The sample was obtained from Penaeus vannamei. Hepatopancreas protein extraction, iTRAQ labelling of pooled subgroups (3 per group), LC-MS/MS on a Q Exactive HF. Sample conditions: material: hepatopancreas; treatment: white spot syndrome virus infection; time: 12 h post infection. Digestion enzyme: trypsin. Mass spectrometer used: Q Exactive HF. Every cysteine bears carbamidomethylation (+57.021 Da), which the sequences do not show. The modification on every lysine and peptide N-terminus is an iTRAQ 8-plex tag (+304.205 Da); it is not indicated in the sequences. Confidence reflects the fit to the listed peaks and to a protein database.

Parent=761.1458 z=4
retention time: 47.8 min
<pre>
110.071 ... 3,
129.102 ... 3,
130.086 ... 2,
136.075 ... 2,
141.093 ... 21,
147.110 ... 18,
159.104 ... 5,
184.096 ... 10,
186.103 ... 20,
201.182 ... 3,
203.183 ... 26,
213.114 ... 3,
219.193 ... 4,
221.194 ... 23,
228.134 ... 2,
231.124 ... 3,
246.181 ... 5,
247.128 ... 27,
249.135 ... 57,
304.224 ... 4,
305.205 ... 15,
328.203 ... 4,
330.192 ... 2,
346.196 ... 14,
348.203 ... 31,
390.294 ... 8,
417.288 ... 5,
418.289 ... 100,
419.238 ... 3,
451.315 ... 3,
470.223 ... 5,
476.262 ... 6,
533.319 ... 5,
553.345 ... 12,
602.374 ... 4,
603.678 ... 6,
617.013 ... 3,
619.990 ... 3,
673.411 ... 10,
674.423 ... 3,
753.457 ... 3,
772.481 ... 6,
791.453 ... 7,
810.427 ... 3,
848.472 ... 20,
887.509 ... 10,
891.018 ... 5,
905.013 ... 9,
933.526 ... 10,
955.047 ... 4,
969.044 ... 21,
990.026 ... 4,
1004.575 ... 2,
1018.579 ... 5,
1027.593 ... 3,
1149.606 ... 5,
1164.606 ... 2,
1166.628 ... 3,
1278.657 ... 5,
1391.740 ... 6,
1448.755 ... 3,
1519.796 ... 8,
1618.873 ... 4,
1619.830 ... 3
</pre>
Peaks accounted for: y5+ 553.345, y7+ +TV 753.457, b1+ +L 418.289, b2+ +D 533.319, b13+++ 619.990, a1+ 390.294, imm(H) 110.071, imm(Y) 136.075
Top candidate: LDYRPVIDHTLDDAECATVPPAIR
Assignment confidence: 0.60
Precursor neutral mass: 3040.554 Da